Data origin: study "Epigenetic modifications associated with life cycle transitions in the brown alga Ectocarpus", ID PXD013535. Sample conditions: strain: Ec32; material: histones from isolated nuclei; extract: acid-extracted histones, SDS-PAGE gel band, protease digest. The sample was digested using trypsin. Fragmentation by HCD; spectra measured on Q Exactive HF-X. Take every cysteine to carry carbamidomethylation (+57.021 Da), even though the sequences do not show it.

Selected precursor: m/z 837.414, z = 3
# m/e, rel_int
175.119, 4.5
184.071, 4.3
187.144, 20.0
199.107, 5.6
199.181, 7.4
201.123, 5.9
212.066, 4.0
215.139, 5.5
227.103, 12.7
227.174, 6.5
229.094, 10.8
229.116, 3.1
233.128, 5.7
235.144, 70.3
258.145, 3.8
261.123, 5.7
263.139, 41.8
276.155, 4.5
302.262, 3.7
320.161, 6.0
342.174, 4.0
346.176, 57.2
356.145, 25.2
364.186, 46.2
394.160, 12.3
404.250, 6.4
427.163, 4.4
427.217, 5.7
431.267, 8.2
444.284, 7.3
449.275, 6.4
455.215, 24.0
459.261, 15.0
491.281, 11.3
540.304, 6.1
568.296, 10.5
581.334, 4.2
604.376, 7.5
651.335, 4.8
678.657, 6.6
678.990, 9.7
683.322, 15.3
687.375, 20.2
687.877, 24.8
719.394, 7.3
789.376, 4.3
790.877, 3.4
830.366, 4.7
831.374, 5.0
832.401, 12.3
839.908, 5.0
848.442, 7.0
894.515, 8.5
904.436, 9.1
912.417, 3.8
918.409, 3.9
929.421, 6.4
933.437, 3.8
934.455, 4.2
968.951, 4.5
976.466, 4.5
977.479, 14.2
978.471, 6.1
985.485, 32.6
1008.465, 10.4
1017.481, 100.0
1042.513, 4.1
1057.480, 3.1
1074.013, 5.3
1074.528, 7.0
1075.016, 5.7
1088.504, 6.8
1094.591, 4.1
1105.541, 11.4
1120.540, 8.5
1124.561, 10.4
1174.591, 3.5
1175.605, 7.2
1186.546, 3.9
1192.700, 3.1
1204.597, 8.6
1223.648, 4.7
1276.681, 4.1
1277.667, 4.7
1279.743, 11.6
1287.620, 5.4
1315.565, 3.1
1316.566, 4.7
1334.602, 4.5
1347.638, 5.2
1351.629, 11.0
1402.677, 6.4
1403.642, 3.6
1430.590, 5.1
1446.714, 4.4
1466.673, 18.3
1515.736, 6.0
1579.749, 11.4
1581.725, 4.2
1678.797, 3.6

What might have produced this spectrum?
YVTIPEEVLDM[Oxidation]VQEEDLSKEK
Est. probability: 99%
Competing matches: none

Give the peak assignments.
internal-TI-CO = 187.144 | internal-PE-CO = 199.107 | internal-VT = 201.123 | internal-TI = 215.139 | internal-PE = 227.103 | internal-EV = 229.116 | a2 = 235.144 | y2-H2O = 258.145 | b2 = 263.139 | y2 = 276.155 | b3-H2O = 346.176 | internal-PEE = 356.145 | b3 = 364.186 | y3 = 404.250 | internal-PEEV = 455.215 | b4-H2O = 459.261 | y4 = 491.281 | internal-PEEVL = 568.296 | y5 = 604.376 | internal-PEEVLD = 683.322 | y6 = 719.394 | b7 = 832.401 | y14++ = 839.908 | y7 = 848.442 | y15++ = 904.436 | y16++ = 968.951 | y8 = 977.479 | y17-CH4SO++ = 985.485 | y17-H2O++ = 1008.465 | y17++ = 1017.481 | y18++ = 1074.013 | y9-NH3 = 1088.504 | y9 = 1105.541 | y19++ = 1124.561 | y10 = 1204.597 | y11-NH3 = 1334.602 | y11 = 1351.629 | y12 = 1466.673 | b13-H2O = 1515.736 | y13 = 1579.749 | y14 = 1678.797

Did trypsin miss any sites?
1 (after K19).